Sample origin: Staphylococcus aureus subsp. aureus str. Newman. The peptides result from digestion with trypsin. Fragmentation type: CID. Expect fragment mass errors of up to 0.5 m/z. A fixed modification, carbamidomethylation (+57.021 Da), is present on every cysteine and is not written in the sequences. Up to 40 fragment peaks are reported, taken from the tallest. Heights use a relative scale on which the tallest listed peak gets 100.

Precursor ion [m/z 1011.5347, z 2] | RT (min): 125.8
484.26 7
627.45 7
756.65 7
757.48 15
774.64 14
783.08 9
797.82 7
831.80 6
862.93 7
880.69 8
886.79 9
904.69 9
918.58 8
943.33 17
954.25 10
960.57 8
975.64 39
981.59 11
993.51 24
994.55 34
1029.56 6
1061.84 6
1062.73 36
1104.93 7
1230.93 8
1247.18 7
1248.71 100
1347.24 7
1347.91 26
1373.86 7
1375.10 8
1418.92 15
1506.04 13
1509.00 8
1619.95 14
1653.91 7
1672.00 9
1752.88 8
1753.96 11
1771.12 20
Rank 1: FAALNSAVWSGGSFIYVPK(+8.01) (99%)
Molecular formula: C91[13C]6H140N20[15N]2O25; Calculated monoisotopic mass: 2021.0502 Da; Explained intensity: 66%; Bonds covered: 11 of 18; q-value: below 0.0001; Protein: Iron-sulfur cluster assembly SufBD family protein SAV0846 (SAV0846, Q99VF9); Order not fixed by the main ion series: F1-L4, V8-W9, G12-F14, P18-K19
Peaks accounted for: y11 or b13 = 1248.71, y9 = 975.64, y10 = 1062.73, y12 = 1347.91, b17 = 1771.12, y13 = 1418.92, b8-NH3 = 757.48, y6 or b8 = 774.64, y15 = 1619.95, y14 = 1506.04, b17-NH3 = 1753.96, b16 = 1672.00, b13-H2O or y11-H2O = 1230.93, b15 = 1509.00, y8 = 918.58, b9 = 960.57, b17-H2O = 1752.88, b11 = 1104.93, b16-H2O = 1653.91, y5 = 627.45, b10-H2O = 1029.56